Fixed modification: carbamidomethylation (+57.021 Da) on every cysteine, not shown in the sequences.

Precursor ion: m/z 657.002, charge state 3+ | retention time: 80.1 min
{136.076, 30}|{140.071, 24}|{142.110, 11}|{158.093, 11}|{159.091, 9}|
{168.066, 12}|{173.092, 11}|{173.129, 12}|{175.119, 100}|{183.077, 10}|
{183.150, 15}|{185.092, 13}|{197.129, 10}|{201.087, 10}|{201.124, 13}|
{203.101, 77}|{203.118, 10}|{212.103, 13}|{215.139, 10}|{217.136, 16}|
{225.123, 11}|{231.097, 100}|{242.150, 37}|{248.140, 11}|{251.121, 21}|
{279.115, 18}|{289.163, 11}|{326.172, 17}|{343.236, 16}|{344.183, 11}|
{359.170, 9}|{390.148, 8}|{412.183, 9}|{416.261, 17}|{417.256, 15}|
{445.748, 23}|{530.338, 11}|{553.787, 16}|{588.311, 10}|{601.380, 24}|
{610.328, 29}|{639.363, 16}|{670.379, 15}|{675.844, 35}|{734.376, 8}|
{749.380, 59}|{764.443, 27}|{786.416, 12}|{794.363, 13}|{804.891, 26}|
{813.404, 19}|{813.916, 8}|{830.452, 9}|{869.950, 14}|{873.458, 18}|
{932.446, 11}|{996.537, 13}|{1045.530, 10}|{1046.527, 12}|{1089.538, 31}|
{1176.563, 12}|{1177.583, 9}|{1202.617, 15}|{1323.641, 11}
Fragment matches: y1 (175.12); y7^2 (445.75); y9^2 (553.79); y10^2 (610.33); y11^2 (675.84); y12^2 (749.38); y13^2 (813.40); y14^2 (869.95); b2 (231.10); b3 (344.18); y1-NH3 (158.09); y5-NH3 (639.36); y6-NH3 (786.42); y7-NH3 (873.46); y9-NH3 (1089.54); y10-NH3 (1202.62); y13-NH3^2 (804.89); b3-H2O (326.17); b8-H2O (932.45); a2 (203.10); internal LS-CO (173.13); internal LS (201.12); internal LQ (242.15); internal FM-CO (251.12); internal FM (279.12)
Candidate peptides:
- TELQFMLSESFPRLDR: 99%
Modifications: none; Matched intensity: 60%; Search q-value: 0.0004; Precursor neutral mass: 1967.984 Da; Order not fixed by the main ion series: T1-E2, S8-E9, S10-D15

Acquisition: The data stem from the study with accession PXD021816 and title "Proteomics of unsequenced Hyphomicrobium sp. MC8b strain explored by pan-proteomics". This sample is of Hyphomicrobium sp. MC8b origin. Recorded for this sample: strain: MC8b; material: cells; medium: mineral minimal medium; time: exponential phase; genome: PRJEB40967. The proteins were cleaved with trypsin. Measurements were performed with Q Exactive HF as the instrument.